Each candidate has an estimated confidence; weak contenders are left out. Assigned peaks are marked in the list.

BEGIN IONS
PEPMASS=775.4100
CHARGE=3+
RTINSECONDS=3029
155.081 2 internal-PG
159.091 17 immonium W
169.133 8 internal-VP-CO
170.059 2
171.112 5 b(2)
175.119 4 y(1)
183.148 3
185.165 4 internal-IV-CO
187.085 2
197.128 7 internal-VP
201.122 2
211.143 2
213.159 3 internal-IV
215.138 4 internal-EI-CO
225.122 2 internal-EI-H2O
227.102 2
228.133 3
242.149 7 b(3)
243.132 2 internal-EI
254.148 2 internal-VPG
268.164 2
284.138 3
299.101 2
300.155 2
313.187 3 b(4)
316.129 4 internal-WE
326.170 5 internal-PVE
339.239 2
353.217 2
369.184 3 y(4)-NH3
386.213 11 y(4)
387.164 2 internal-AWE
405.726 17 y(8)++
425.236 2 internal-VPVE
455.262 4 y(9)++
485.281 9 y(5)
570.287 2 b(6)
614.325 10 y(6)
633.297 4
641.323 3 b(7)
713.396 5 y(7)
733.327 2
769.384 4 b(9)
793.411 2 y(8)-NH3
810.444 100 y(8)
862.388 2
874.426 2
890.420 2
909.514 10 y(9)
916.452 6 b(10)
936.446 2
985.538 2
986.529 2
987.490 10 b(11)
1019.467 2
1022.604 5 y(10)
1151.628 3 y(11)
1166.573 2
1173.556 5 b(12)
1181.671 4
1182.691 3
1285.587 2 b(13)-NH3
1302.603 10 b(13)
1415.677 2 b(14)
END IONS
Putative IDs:
1. GIAAQEAGAFAWEIVPVEVPGGR (confidence 90%)
Mods: none; Monoisotopic mass: 2323.1961 Da; Mass error: +5.2 ppm; Matched intensity: 84%; Bonds covered: 17 of 22; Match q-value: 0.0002; Neutral mass: 2323.208 Da

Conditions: Sample organism: Nicotiana benthamiana. Sample conditions: material: leaf; treatment: biotin labelling; time: 30 min; extract: streptavidin enrichment of biotinylated proteins. Peptides were produced with trypsin as the protease. For these measurements the instrument was Q Exactive and fragmentation was done by HCD.